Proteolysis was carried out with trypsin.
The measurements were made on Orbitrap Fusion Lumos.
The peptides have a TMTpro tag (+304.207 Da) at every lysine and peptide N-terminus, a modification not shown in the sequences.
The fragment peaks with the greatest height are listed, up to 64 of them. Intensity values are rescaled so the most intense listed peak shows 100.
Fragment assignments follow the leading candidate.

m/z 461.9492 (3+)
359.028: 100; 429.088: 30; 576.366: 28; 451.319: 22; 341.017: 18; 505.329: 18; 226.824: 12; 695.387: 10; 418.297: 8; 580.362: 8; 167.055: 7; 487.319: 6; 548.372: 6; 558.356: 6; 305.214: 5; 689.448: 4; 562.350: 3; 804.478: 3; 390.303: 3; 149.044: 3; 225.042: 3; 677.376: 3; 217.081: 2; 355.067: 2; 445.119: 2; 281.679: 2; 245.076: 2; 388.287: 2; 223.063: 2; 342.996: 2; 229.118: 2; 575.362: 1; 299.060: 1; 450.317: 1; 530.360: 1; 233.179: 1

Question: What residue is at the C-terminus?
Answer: K (lysine).

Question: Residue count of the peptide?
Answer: A total of 7 residues.

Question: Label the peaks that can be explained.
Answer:
451.319  y1
580.362  y2
695.387  y3
418.297  b1
505.329  b2
576.366  b3
689.448  b4
804.478  b5
562.350  y2-H2O
281.679  y2-H2O(2+)
677.376  y3-H2O
487.319  b2-H2O
558.356  b3-H2O
390.303  a1
548.372  a3
305.214  cleaved tag

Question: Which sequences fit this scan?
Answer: ISALDEK
Conf.: 0.99